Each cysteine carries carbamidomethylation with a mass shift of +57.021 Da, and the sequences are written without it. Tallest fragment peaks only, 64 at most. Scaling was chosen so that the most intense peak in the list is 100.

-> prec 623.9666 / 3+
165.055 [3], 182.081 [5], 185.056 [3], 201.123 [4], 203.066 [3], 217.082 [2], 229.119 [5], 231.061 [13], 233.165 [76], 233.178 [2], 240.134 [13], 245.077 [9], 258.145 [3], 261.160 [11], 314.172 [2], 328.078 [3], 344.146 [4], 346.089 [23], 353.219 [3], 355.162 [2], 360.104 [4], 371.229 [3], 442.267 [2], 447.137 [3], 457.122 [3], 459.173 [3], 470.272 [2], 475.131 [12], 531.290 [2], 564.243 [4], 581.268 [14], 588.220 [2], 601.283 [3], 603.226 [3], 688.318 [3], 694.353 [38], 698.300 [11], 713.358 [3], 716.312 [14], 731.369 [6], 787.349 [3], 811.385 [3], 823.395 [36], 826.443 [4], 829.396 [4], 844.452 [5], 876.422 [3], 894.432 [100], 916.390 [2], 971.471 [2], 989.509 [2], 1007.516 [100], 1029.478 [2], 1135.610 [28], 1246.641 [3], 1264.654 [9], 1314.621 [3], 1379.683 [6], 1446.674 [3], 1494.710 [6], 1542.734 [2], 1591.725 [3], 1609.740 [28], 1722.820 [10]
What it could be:
* FLDDDEKLAEIRENY (0.99)
Mods: none
Formula: C82H124N20O30
Theoretical neutral mass: 1868.8792 Da
Mass error: -0.7 ppm
Explained intensity: 85%
Backbone bonds with an ion: 12 of 14
Neutral mass: 1868.878 Da
Identified fragments:
894.432: y7
1007.516: y8
233.165: a2
694.353: y5
823.395: y6
1135.610: y9
1609.740: y13
346.089: int(DDD)
581.268: y4
240.134: int(EK-H2O)
231.061: int(DD)
475.131: int(DDDE)
261.160: b2
1722.820: y14
245.077: int(DE)
1264.654: y10
1494.710: y12
1379.683: y11
182.081: y1
229.119: int(LD)
344.146: int(LDD)
360.104: int(DDE)
564.243: y4-NH3
201.123: int(LD-CO)
203.066: int(DD-CO)
459.173: int(LDDD)
876.422: y7-H2O
1591.725: y13-H2O
1246.641: y10-H2O
371.229: int(EKL)
258.145: int(EK)
353.219: int(EKL-H2O)
470.272: int(AEIR)
314.172: int(LAE)
442.267: int(EKLA)
217.082: int(DE-CO)
989.509: y8-H2O

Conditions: Sample from Caenorhabditis elegans. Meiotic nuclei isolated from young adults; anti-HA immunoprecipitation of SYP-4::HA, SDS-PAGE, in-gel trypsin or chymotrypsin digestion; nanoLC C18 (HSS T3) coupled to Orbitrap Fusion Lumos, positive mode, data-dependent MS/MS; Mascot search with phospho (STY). Digestion was done with chymotrypsin.